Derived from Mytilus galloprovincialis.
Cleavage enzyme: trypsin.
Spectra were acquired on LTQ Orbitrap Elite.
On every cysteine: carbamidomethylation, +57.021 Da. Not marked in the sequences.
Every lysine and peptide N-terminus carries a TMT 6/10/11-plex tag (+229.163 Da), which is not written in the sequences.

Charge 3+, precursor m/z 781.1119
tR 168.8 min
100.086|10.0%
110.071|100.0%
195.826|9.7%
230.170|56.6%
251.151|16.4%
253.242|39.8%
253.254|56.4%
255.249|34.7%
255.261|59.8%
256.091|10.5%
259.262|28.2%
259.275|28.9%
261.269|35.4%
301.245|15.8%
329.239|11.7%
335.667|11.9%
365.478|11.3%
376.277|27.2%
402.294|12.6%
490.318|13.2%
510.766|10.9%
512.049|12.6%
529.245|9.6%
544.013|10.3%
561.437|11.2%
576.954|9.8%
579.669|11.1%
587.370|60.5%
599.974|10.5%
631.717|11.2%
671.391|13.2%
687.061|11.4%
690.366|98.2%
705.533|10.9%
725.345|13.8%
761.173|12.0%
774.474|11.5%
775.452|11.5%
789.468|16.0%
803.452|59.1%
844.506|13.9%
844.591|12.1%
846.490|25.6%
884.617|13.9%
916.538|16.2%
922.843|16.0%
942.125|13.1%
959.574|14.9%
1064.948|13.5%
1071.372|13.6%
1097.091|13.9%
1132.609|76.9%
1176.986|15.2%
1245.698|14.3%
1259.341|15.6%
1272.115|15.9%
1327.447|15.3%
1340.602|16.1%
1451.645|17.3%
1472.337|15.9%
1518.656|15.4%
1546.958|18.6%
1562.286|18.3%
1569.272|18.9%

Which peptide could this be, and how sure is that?
VMTELLTDLHLGTTPNK - near certain

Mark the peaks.
110.071 H immonium, 230.170 tag ion, 301.245 a1, 329.239 b1, 376.277 y1, 490.318 y2, 587.370 y3, 671.391 y4-NH3, 690.366 b4, 789.468 y5, 803.452 b5, 846.490 y6, 916.538 b6, 959.574 y7, 1132.609 b8, 1245.698 b9

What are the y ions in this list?
y1, y2, y3, y5, y6 and y7.

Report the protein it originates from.
ATP-binding cassette, subfamily G (WHITE), member 2 (MGAL_10B007775, A0A8B6DS38), residues 507 to 523; it is shared, with other genes numbering 1.

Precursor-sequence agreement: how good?
The calculated m/z comes out at 781.1116, for an error of +0.4 ppm.

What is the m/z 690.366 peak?
The ion b4 accounts for m/z 690.366: the first 4 residues (VMTE), charge 1+.